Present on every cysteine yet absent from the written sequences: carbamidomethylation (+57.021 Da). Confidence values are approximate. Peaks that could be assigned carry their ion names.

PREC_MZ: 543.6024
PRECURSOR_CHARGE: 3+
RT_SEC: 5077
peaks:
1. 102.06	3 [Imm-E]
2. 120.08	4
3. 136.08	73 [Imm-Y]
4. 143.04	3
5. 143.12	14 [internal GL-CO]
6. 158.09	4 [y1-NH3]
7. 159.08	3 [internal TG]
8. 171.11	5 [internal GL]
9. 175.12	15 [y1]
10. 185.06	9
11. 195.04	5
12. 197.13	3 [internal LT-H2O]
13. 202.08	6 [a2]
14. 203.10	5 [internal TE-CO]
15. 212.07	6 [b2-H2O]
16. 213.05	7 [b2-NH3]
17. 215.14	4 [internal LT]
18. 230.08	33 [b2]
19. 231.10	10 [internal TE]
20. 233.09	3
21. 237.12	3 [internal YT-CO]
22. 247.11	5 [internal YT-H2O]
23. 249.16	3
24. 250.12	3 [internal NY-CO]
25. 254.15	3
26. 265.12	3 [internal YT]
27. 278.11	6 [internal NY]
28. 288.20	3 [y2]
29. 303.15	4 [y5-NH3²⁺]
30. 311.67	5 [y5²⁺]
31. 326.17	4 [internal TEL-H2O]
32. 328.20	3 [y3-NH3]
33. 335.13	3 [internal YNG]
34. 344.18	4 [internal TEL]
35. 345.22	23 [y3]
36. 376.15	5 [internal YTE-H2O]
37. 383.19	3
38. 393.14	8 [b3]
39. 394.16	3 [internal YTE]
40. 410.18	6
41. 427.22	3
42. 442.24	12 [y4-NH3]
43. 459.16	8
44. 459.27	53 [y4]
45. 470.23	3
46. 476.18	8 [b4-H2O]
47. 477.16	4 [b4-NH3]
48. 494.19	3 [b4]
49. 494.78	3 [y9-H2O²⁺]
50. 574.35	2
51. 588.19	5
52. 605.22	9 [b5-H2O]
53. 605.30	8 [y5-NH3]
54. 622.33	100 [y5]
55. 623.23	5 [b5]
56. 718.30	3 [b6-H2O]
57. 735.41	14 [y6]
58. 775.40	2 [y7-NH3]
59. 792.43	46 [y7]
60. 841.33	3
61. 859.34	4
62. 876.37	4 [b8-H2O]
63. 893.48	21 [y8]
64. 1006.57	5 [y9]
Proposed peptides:
#1 DNYTELTGLYNGLR [99%]
PTMs: none | Theoretical neutral mass: 1627.7842 Da | Precursor mass error: +0.7 ppm | Matched intensity: 90% | Cleavages seen: 12 of 13 | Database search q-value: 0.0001 | From protein: Glutathione peroxidase (AXG93_146s1130, A0A176W7S3) | Protein positions: 52-65 | Taxon: Marchantia polymorpha | Measured neutral mass: 1627.785 Da | Residues whose order the peaks leave open: D1-N2

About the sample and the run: The sample under study is from Marchantia polymorpha. The sample: run type: fraction series; material: thallus with rhizoids; pooled conditions: Tak-1, Tak-2, Mpfer-1, Mpmri-1; extract: strong cation exchange fractionation; fraction: SCX fraction 5. Peptides were produced with trypsin as the protease. Recorded with HCD fragmentation (instrument: Q Exactive Plus).